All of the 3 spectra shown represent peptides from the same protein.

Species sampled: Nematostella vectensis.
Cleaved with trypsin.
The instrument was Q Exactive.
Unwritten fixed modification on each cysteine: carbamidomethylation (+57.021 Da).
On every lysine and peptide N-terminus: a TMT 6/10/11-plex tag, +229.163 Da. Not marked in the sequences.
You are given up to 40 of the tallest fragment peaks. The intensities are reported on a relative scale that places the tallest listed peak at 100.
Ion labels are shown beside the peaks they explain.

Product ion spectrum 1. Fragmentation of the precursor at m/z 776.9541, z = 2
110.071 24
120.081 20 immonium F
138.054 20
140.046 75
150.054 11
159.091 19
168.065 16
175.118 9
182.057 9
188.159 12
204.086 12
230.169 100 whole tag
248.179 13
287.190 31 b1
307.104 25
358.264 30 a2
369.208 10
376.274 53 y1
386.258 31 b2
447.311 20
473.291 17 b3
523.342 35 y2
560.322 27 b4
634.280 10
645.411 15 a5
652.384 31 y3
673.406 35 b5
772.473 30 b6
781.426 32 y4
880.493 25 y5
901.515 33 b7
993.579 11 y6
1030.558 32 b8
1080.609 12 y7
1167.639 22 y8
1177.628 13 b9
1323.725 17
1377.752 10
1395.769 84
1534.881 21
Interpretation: GVSSLVEEFK (0.99)

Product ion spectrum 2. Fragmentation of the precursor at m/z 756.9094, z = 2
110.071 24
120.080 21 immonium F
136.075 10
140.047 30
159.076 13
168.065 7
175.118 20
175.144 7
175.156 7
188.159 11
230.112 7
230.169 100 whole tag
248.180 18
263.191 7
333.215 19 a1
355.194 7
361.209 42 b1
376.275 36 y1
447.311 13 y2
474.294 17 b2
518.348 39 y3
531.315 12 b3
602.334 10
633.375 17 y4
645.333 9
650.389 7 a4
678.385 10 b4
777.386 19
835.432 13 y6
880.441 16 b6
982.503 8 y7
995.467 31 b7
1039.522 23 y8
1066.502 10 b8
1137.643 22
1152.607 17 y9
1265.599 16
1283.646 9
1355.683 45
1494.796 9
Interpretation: MLGFSDDAAK (0.99)

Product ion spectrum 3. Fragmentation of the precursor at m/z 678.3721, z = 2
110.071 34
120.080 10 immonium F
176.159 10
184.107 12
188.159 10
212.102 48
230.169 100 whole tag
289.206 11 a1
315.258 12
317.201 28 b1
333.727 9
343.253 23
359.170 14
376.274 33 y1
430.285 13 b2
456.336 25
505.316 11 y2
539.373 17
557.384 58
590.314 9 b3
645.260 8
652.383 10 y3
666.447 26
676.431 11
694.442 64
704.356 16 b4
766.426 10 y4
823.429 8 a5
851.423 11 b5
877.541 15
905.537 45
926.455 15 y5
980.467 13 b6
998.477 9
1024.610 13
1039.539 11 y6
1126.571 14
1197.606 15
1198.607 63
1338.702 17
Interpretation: SLCNFEK (0.99)

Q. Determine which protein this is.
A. Uncharacterized protein (NEMVEDRAFT_v1g240030, A7RQV5).

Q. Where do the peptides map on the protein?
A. SLCNFEK (113-119), MLGFSDDAAK (270-279), GVSSLVEEFK (565-574).

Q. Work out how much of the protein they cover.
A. The covered part amounts to 27 of 632 residues (4%).